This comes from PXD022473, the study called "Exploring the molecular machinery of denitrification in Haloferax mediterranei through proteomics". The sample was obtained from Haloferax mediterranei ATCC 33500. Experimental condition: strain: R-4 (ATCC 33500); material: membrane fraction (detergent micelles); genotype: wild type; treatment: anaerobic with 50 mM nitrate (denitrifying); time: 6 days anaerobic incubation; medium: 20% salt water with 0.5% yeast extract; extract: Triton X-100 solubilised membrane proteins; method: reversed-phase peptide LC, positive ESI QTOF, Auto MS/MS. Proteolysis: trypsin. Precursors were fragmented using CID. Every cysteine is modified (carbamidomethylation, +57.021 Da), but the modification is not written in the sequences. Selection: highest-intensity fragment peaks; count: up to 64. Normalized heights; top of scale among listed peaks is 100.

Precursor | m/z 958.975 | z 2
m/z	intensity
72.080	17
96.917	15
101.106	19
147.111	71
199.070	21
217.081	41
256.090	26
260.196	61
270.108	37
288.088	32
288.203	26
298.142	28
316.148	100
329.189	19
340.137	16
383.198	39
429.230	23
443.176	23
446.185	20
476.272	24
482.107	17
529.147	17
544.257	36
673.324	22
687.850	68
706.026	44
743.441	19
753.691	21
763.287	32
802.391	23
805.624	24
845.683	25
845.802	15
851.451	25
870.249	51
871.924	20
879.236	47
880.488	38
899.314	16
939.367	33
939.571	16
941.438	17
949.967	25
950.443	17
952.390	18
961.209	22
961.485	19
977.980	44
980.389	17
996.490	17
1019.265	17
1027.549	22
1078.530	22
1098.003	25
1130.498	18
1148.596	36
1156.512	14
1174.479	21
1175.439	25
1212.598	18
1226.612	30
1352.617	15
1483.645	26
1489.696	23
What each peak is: 72.08 imm. V, 101.11 imm. K, 147.11 y1, 199.07 b2-H2O, 217.08 b2, 260.20 y2, 298.14 b3-H2O, 316.15 b3, 429.23 b4, 476.27 y4, 544.26 b5, 673.32 b6-H2O, 743.44 y7, 880.49 y8, 949.97 p-H2O²⁺, 950.44 b8, 1078.53 y10-NH3, 1156.51 b10-H2O, 1226.61 y11, 1352.62 b12-H2O
Candidate sequences:
  DTVLDFMQSHPVASELK	99%
Elemental formula: C84H133N21O28S; Monoisotopic mass: 1915.9350 Da; Intensity explained: 36%; Bond coverage: 11 of 16; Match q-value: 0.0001; Precursor neutral mass: 1915.935 Da